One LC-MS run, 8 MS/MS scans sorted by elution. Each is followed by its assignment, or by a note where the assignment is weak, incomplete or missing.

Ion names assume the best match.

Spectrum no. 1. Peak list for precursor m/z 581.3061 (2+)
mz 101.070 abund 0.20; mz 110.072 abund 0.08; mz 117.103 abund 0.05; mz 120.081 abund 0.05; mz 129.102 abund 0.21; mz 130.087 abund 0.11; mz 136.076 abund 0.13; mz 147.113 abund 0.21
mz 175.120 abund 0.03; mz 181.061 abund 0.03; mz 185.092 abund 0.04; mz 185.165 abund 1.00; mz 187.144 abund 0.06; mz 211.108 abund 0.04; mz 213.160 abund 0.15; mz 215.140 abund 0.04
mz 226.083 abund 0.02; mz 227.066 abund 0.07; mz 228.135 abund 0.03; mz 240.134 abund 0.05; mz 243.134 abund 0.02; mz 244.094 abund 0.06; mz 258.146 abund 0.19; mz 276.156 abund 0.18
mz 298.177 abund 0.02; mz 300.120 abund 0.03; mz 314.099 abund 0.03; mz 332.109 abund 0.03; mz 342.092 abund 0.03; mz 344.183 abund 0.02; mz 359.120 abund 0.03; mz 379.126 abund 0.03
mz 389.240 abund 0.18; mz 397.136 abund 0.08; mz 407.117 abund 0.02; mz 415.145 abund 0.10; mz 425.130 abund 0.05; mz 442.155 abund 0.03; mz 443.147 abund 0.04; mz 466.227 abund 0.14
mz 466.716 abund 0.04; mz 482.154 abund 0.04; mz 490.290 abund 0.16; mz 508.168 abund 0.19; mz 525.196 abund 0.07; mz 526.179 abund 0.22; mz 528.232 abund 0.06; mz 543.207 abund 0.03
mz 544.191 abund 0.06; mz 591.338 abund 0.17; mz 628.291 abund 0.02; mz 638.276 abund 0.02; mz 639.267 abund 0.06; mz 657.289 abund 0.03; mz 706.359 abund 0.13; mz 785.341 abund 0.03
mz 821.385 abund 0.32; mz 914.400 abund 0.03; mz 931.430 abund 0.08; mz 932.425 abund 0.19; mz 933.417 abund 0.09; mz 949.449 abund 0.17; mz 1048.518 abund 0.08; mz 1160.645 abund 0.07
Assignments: 147.113 -> y1+ | 276.156 -> y2+ | 389.240 -> y3+ | 490.290 -> y4+ | 591.338 -> y5+ | 706.359 -> y6+ | 821.385 -> y7+ | 949.449 -> y8+ | 1048.518 -> y9+ | 213.160 -> b2+ | 129.102 -> y1-H2O+ | 130.087 -> y1-NH3+ | 258.146 -> y2-H2O+ | 931.430 -> y8-H2O+ | 932.425 -> y8-NH3+ | 466.227 -> y8-H2O++ | 466.716 -> y8-NH3++ | 185.165 -> a2+ | 187.144 -> int(TL-CO) | 215.140 -> int(TL) | 228.135 -> int(VQ) | 243.134 -> int(LE) | 244.094 -> int(QN[+0.9840]) | 314.099 -> int(N[+0.9840]DT-H2O) | 332.109 -> int(N[+0.9840]DT) | 344.183 -> int(TLE) | 359.120 -> int(QN[+0.9840]D) | 101.070 -> immonium Q
Proposed peptide: IVQN[+0.9840]DTTLEK, 99%

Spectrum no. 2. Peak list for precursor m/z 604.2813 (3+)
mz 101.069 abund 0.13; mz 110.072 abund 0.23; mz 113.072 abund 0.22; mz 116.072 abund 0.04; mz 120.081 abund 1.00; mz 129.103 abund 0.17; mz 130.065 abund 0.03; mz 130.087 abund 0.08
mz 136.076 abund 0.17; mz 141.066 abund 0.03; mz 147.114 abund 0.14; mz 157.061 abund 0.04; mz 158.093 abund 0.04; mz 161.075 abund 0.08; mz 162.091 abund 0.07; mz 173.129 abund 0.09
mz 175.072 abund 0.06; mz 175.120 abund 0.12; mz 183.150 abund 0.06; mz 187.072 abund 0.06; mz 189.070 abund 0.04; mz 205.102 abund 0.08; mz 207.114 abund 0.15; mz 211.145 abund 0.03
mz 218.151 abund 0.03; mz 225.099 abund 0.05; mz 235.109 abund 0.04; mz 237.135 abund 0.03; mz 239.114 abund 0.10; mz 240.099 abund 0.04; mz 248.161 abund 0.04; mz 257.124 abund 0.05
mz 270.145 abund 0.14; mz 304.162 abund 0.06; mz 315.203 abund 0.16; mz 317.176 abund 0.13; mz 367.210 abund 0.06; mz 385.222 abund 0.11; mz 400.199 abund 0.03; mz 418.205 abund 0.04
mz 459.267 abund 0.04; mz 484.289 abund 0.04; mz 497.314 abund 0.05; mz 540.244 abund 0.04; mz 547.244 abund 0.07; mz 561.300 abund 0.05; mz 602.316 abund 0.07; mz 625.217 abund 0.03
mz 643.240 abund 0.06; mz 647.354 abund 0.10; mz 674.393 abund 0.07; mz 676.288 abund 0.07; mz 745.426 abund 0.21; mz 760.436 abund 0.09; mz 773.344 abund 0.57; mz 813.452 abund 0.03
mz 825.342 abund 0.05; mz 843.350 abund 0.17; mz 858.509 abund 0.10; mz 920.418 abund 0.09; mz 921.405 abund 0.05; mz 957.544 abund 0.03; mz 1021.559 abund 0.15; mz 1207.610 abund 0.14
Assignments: 147.114 -> y1+ | 218.151 -> y2+ | 315.203 -> y3+ | 602.316 -> y6+ | 957.544 -> y9+ | 235.109 -> b2+ | 129.103 -> y1-H2O+ | 130.087 -> y1-NH3+ | 207.114 -> a2+ | 120.081 -> immonium F
Proposed peptide: FSSDDDWINKGTEPAK with an M+1 precursor, 75%; or something else, 25%

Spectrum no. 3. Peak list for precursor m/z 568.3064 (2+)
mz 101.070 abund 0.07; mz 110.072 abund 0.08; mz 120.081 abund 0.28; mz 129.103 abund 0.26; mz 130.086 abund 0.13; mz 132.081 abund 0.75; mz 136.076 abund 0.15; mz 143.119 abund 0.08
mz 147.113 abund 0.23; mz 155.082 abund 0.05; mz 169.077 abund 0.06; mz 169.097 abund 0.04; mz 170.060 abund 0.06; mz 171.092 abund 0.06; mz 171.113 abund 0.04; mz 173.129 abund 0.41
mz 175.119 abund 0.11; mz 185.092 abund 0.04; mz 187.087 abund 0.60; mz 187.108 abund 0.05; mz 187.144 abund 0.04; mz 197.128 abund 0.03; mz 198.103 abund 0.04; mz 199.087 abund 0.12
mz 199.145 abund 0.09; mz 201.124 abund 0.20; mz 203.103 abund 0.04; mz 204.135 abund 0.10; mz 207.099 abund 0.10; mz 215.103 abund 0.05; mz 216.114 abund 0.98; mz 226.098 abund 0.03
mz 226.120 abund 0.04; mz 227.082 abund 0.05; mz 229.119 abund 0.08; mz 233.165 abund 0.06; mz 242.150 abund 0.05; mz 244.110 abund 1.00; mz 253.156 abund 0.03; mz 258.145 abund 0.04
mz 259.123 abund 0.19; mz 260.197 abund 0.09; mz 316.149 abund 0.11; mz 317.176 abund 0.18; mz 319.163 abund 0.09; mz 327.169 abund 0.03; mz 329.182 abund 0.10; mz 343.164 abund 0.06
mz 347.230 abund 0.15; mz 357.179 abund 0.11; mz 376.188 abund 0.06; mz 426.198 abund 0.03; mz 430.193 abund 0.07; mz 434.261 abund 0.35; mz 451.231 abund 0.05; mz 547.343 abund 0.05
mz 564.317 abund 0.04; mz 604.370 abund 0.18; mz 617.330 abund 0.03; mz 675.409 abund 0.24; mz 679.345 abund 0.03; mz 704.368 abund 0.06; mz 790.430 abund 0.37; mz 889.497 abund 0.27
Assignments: 147.113 -> y1+ | 204.135 -> y2+ | 319.163 -> y3+ | 201.124 -> b2+ | 316.149 -> b3+ | 129.103 -> y1-H2O+ | 130.086 -> y1-NH3+ | 187.108 -> y2-NH3+ | 430.193 -> y4-NH3+ | 173.129 -> a2+ | 101.070 -> immonium Q | 120.081 -> immonium F
Proposed peptide: SIDIFIQN[+0.9840]GK, 45%; or something else, 55%

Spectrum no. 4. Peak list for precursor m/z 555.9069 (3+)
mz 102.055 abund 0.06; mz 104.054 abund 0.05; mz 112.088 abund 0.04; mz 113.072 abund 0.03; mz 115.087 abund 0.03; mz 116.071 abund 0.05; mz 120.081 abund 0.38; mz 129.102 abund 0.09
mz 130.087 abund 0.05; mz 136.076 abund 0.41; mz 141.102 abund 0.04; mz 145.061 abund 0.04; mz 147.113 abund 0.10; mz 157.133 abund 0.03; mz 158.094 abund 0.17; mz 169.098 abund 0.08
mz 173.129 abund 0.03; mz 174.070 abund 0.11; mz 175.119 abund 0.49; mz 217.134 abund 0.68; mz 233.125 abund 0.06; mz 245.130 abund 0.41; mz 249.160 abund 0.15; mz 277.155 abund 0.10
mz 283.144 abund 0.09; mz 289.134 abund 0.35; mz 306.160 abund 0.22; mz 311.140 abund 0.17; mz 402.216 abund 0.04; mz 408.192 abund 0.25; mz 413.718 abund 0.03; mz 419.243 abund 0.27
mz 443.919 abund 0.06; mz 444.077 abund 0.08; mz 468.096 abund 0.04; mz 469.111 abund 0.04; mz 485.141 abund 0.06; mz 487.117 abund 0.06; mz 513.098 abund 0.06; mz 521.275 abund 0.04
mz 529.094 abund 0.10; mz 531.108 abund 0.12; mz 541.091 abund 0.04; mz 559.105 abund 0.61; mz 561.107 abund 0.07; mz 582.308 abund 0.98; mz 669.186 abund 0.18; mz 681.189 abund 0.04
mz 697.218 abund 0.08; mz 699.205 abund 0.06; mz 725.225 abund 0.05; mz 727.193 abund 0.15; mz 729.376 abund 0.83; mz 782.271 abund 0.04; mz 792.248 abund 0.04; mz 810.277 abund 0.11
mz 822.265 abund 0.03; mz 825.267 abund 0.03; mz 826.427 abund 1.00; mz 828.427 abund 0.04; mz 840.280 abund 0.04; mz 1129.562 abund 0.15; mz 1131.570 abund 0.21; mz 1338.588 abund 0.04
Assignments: 175.119 -> y1+ | 306.160 -> y2+ | 419.243 -> y3+ | 582.308 -> y4+ | 729.376 -> y5+ | 826.427 -> y6+ | 413.718 -> y6++ | 145.061 -> b2+ | 444.077 -> b4+ | 559.105 -> b5+ | 727.193 -> b7+ | 840.280 -> b8+ | 158.094 -> y1-NH3+ | 289.134 -> y2-NH3+ | 402.216 -> y3-NH3+ | 283.144 -> y4-NH3++ | 541.091 -> b5-H2O+ | 822.265 -> b8-H2O+ | 531.108 -> a5+ | 141.102 -> int(PA-CO) | 169.098 -> int(PA) | 217.134 -> int(PF-CO) | 245.130 -> int(PF) | 249.160 -> int(YI-CO) | 277.155 -> int(YI) | 311.140 -> int(FY) | 408.192 -> int(PFY) | 521.275 -> int(LPFY) | 104.054 -> immonium M | 112.088 -> immonium R-NH3 | 120.081 -> immonium F | 136.076 -> immonium Y
Proposed peptide: SGDC[+57.0215]DPALPFYIMR + an aluminium ion in place of three protons (+23.958 Da) (site open), 90%

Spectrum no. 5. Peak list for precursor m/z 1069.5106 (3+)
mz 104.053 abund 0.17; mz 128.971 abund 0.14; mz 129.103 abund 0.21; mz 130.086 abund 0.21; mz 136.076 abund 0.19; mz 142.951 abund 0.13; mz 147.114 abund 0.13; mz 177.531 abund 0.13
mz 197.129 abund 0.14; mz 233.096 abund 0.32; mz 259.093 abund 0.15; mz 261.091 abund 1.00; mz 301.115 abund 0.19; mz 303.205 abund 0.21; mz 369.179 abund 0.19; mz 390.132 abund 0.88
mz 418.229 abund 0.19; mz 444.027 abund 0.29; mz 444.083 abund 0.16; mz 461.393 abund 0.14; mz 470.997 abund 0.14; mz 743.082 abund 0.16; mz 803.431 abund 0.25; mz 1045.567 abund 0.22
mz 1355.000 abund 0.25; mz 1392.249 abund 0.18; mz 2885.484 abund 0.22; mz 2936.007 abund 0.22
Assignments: 147.114 -> y1+ | 303.205 -> y3+ | 418.229 -> y4+ | 803.431 -> y8+ | 261.091 -> b2+ | 390.132 -> b3+ | 129.103 -> y1-H2O+ | 130.086 -> y1-NH3+ | 233.096 -> a2+ | 259.093 -> int(EE) | 301.115 -> int(GNE) | 104.053 -> immonium M
Proposed peptide: MEEIGNELSTNM[+15.9949]TETASAVHQISANIDGVK with an M+1 precursor, 60%; or something else, 40%

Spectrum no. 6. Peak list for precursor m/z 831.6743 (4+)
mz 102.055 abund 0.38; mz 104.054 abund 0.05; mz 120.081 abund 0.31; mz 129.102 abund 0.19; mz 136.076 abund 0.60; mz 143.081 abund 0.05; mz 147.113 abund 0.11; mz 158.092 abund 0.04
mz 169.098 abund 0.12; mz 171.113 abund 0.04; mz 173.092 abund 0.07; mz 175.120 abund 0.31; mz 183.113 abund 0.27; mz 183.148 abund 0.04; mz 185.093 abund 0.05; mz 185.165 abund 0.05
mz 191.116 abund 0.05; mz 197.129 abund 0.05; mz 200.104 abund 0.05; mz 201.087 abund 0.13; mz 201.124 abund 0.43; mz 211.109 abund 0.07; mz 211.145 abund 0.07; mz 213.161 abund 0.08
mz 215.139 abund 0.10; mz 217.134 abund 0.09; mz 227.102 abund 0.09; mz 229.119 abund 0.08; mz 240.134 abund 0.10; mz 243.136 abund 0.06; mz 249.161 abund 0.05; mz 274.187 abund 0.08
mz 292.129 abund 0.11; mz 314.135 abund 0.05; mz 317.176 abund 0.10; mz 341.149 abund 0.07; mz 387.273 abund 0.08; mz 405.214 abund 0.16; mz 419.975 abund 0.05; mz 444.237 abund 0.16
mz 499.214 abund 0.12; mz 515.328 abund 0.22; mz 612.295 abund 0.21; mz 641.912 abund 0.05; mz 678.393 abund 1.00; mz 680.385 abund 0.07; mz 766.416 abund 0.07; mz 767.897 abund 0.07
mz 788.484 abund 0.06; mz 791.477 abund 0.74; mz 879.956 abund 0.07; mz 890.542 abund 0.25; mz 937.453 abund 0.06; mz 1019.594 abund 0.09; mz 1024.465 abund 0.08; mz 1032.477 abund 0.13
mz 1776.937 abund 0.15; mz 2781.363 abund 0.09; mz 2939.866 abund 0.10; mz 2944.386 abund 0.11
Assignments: 175.120 -> y1+ | 274.187 -> y2+ | 387.273 -> y3+ | 515.328 -> y4+ | 678.393 -> y5+ | 791.477 -> y6+ | 890.542 -> y7+ | 1019.594 -> y8+ | 211.145 -> b2+ | 612.295 -> b6+ | 937.453 -> b9+ | 1032.477 -> b18++ | 158.092 -> y1-NH3+ | 183.148 -> a2+ | 143.081 -> int(AA) | 169.098 -> int(PA) | 173.092 -> int(AE-CO) | 185.165 -> int(VI-CO) | 201.087 -> int(AE) | 201.124 -> int(LD-CO) | 213.161 -> int(VI) | 227.102 -> int(PE) | 229.119 -> int(LD) | 240.134 -> int(PAA) | 292.129 -> int(YQ) | 314.135 -> int(PES) | 405.214 -> int(IYQ) | 499.214 -> int(PESAN) | 102.055 -> immonium E | 136.076 -> immonium Y
Proposed peptide: IPESANPLDNSWVHPENYPAAEVIYQIVR with an M+2 precursor, 90%

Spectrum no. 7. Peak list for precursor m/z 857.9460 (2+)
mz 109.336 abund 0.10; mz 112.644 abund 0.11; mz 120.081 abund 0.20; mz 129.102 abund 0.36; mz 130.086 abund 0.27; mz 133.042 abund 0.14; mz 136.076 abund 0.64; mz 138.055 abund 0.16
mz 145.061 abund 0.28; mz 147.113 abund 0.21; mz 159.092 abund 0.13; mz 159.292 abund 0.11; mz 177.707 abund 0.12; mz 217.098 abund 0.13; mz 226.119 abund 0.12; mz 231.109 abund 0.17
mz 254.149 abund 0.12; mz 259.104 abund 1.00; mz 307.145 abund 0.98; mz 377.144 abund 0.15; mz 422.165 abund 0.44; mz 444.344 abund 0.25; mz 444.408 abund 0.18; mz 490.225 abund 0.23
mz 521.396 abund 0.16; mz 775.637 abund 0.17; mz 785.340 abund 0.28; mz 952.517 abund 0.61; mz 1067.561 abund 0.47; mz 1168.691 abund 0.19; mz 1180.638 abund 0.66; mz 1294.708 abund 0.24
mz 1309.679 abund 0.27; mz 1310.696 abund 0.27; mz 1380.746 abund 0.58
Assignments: 147.113 -> y1+ | 307.145 -> y2+ | 1067.561 -> y9+ | 1180.638 -> y10+ | 145.061 -> b2+ | 259.104 -> b3+ | 422.165 -> b4+ | 785.340 -> b7+ | 1309.679 -> b12+ | 129.102 -> y1-H2O+ | 130.086 -> y1-NH3+ | 231.109 -> a3+ | 133.042 -> immonium C(cam) | 136.076 -> immonium Y
Proposed peptide: SGNYLIDLLLANVC[+57.0215]K plus a sodium ion in place of a proton (+21.982 Da), site not determined, 90%

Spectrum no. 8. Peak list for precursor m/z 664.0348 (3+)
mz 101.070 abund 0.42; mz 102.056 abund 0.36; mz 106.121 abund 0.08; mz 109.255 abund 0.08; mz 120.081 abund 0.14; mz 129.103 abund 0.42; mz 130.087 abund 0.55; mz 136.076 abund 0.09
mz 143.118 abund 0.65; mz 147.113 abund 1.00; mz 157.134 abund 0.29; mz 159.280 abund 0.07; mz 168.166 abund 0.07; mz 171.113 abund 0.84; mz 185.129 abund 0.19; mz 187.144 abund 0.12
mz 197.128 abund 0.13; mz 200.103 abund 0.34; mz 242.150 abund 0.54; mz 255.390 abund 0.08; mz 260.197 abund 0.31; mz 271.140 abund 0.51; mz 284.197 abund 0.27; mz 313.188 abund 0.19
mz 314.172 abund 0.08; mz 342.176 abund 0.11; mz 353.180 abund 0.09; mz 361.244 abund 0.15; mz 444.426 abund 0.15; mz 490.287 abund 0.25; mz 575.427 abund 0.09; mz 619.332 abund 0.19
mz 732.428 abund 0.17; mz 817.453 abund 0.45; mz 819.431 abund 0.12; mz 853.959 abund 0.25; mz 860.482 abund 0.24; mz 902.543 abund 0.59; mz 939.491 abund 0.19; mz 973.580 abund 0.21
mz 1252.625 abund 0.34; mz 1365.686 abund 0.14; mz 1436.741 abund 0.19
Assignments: 147.113 -> y1+ | 260.197 -> y2+ | 361.244 -> y3+ | 490.287 -> y4+ | 619.332 -> y5+ | 860.482 -> y8+ | 1252.625 -> y12+ | 1436.741 -> y14+ | 853.959 -> y17++ | 171.113 -> b2+ | 284.197 -> b3+ | 129.103 -> y1-H2O+ | 130.087 -> y1-NH3+ | 143.118 -> a2+ | 157.134 -> int(IA-CO) | 185.129 -> int(IA) | 200.103 -> int(AQ) | 242.150 -> int(GIA) | 271.140 -> int(AAQ) | 313.188 -> int(QAL) | 314.172 -> int(AIE) | 342.176 -> int(AAQA) | 101.070 -> immonium Q | 102.056 -> immonium E
Proposed peptide: IGIAAQALGLAEGAIEETIK plus a sodium ion in place of a proton (+21.982 Da), site not determined, 90%

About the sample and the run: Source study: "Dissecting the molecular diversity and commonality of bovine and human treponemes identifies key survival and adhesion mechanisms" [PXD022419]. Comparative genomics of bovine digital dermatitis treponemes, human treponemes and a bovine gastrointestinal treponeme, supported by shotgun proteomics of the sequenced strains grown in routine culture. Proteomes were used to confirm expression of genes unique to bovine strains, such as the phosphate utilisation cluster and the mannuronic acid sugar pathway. Recorded for this sample: material: cell pellet. Proteins were digested with trypsin. MS/MS acquired on Q Exactive.